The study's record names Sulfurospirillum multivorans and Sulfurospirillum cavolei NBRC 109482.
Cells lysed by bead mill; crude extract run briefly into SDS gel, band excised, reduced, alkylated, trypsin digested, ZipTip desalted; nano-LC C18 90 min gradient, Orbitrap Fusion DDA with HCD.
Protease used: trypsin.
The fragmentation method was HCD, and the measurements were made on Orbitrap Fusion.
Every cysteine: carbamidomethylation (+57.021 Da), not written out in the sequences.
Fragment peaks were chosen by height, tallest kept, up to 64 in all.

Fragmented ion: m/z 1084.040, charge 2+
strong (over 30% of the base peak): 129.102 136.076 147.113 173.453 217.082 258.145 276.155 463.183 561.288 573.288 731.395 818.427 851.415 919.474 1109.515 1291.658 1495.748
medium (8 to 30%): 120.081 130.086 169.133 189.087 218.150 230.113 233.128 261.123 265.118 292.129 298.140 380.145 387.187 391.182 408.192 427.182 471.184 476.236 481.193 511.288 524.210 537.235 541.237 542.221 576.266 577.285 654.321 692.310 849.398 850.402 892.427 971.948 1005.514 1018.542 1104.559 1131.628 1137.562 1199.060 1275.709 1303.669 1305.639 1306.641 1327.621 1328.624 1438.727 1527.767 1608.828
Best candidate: SAASNGALGFCLVTSGLGLDEK
Confidence: 99%
Modifications: only the fixed ones
Theoretical neutral mass: 2166.0627 Da
Backbone bonds with an ion: 14 of 21
Neutral mass: 2166.065 Da
Order not shown by the fragments: S1-A3, S4-A7, G16-L17, G18-L19
Annotation: 147.11 (y1+); 276.16 (y2+); 391.18 (y3+); 561.29 (y5+); 731.40 (y7+); 818.43 (y8+); 919.47 (y9+); 1018.54 (y10+); 1131.63 (y11+); 1291.66 (y12+); 1438.73 (y13+); 1495.75 (y14+); 1608.83 (y15+); 230.11 (b3+); 129.10 (y1-H2O+); 130.09 (y1-NH3+); 258.15 (y2-H2O+); 471.18 (b6-NH3+); 541.24 (b7-H2O+); 542.22 (b7-NH3+); 654.32 (b8-H2O+); 120.08 (F immonium)
Probable co-eluting peptide: LVQAEVSHANILSIDTEEAK (2+, m/z 1084.07): 218.15 (y2+); 476.24 (y4+); 577.29 (y5+); 692.31 (y6+); 892.43 (y8+); 1005.51 (y9+); 1275.71 (b12+); 1303.67 (y12+); 1527.77 (y14+)